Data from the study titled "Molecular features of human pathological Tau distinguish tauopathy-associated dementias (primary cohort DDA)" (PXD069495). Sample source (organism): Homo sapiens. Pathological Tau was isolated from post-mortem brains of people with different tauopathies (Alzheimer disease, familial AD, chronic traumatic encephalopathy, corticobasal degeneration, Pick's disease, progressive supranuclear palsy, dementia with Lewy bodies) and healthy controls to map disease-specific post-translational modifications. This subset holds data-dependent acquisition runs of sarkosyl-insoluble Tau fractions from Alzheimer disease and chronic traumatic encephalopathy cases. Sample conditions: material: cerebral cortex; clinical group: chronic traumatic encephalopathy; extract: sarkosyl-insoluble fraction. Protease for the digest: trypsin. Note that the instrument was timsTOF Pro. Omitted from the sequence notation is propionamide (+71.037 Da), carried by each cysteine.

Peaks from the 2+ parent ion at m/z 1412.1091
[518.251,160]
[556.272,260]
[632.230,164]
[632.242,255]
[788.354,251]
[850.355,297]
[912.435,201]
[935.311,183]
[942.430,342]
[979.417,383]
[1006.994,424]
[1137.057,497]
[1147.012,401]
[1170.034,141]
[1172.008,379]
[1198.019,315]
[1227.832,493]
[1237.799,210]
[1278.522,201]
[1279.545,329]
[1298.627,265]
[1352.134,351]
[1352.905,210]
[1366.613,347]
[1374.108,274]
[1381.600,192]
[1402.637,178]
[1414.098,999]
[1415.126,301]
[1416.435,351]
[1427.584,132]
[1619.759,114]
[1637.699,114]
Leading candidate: SEQSSMSIEFGQESPEQSLAM[+15.9949]DFSR
Est. probability: 60%
Neutral mass: 2822.204 Da
Matched peaks: 632.230 [b6-H2O], 850.355 [b8], 942.430 [y8], 979.417 [b9], 1279.545 [y11-NH3], 1366.613 [y12-NH3]